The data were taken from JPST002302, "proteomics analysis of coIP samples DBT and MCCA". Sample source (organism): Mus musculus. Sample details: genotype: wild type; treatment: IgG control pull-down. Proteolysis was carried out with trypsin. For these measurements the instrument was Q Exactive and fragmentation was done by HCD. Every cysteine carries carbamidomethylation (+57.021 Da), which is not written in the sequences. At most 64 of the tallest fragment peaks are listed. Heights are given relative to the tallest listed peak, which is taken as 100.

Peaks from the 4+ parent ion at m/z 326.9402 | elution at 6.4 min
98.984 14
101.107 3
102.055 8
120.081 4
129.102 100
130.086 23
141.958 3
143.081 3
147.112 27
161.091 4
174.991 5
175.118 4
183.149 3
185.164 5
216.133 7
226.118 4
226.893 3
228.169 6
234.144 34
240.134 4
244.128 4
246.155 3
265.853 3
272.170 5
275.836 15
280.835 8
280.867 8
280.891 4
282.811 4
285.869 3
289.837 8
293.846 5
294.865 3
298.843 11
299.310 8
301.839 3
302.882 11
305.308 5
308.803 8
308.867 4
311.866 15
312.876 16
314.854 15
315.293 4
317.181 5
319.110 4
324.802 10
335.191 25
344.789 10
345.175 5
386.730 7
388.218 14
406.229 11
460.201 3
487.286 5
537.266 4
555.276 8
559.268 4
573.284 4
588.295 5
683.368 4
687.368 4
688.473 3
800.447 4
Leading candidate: VKESDKLVATSK [99%]
Mods: none | Precursor error: -2.3 ppm | Bonds covered: 8 of 11 | Protein: Sorting nexin-9 (Snx9, Q91VH2) | Protein positions: 517-528 | Organism: Mus musculus | Observed mass: 1303.732 Da | Order taken from the database: V1-K2, E3-D5
Peaks accounted for: 129.102 = y1-H2O | 234.144 = y2 | 147.112 = y1 | 335.191 = y3 | 130.086 = y1-NH3 | 388.218 = y4-H2O | 406.229 = y4 | 102.055 = imm. E | 216.133 = y2-H2O | 228.169 = b2 | 345.175 = KES internal | 487.286 = y5-H2O | 317.181 = y3-H2O | 687.368 = b6 | 800.447 = b7 | 559.268 = b5 | 101.107 = imm. K | 460.201 = KESD internal